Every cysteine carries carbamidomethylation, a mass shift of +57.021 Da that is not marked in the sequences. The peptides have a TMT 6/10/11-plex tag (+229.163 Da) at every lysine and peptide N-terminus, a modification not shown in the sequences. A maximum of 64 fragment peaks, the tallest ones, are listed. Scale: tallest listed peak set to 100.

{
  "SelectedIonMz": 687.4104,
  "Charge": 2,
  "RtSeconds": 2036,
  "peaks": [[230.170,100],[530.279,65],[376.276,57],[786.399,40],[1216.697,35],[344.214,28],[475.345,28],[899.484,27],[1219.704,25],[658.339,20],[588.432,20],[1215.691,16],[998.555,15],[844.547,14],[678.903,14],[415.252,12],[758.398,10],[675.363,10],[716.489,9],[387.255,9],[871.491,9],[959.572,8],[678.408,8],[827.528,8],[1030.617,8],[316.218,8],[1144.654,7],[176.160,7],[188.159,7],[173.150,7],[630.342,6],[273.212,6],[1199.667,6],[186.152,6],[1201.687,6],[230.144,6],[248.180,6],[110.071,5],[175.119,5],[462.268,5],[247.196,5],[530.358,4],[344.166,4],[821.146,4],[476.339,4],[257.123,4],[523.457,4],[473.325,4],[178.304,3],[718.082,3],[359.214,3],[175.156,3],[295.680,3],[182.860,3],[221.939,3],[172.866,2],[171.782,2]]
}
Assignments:
| m/z | ion |
|---|---|
| 376.276 | y1 +K |
| 475.345 | y2 +V |
| 588.432 | y3 +L |
| 716.489 | y4 +Q |
| 844.547 | y5 +Q |
| 959.572 | y6 +D |
| 1030.617 | y7 +A |
| 344.214 | b1 +N |
| 415.252 | b2 +A |
| 530.279 | b3 +D |
| 658.339 | b4 +Q |
| 786.399 | b5 +Q |
| 899.484 | b6 +L |
| 998.555 | b7 +V |
| 827.528 | y5-NH3 |
| 316.218 | a1 |
| 387.255 | a2 |
| 630.342 | a4 |
| 758.398 | a5 |
| 871.491 | a6 |
| 678.408 | p-H2O 2+ |
| 678.903 | p-NH3 2+ |
| 257.123 | internal QQ |
| 230.170 | intact tag |
Proposed peptide: NADQQLVK (99%)
Modified residues: only the fixed ones
Mass error: -1.3 ppm
Precursor neutral mass: 1372.806 Da
Cleavage: one end was not made by the enzyme

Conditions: Organisms in this study: Homo sapiens and Mus musculus. Lysis, reduction/alkylation, SP3 trypsin digestion, TMT isobaric labelling, pooling, offline high pH reversed-phase fractionation; nanoLC C18 with DDA on Orbitrap Fusion Lumos, positive mode. Sample details: method: TMT isobaric labelling, high pH reversed-phase fractionation, nanoLC-MS/MS DDA; fraction: fraction 10. Proteins were cut into peptides with trypsin. The data were collected using HCD fragmentation.